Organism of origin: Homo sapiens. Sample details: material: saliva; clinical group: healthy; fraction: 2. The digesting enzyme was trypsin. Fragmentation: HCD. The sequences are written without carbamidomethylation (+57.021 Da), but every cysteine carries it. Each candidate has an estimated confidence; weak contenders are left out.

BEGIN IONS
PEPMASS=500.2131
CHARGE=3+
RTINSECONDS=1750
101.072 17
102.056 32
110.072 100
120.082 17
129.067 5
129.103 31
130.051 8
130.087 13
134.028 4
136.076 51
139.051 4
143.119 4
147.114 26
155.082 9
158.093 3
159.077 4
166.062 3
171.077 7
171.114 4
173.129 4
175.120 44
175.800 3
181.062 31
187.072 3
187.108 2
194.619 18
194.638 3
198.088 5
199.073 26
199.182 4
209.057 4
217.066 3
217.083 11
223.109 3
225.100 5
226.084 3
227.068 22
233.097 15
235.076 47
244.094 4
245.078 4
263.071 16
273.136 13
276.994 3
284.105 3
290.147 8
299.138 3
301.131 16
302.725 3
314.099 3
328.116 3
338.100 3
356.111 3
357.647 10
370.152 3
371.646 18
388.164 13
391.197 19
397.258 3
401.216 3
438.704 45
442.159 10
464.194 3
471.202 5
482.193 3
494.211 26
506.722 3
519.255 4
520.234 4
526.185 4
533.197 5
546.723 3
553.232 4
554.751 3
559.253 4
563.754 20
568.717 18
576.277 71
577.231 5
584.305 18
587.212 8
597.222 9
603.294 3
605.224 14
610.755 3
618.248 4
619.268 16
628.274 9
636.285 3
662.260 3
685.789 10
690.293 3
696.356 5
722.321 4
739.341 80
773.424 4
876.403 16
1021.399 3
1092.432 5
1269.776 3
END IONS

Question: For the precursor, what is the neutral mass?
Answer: Neutral mass = 3 × (m/z − 1.00728) = 1497.617 Da.

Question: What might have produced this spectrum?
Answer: QDQ[Deamidated]SYHYGQTDR - firm

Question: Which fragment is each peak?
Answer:
175.120: y1+
290.147: y2+
391.197: y3+
519.255: y4+
576.277: y5+
739.341: y6+
876.403: y7+
438.704: y7++
520.234: y8++
563.754: y9++
628.274: y10++
685.789: y11++
244.094: b2+
158.093: y1-NH3+
559.253: y5-NH3+
722.321: y6-NH3+
554.751: y9-H2O++
619.268: y10-H2O++
226.084: b2-H2O+
227.068: b2-NH3+
356.111: b3-NH3+
442.159: b4-H2O+
605.224: b5-H2O+
371.646: b6-H2O++
101.072: a1+
494.211: precursor-H2O+++
199.073: internal Q[Deamidated]S-H2O
217.083: internal Q[Deamidated]S
245.078: internal DQ[Deamidated]
273.136: internal YH-CO
301.131: internal YH
370.152: internal SYH-H2O
388.164: internal SYH
464.194: internal YHY
110.072: imm(H)
136.076: imm(Y)

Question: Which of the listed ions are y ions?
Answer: y1, y2, y3, y4, y5, y6, y7, y8, y9, y10 and y11.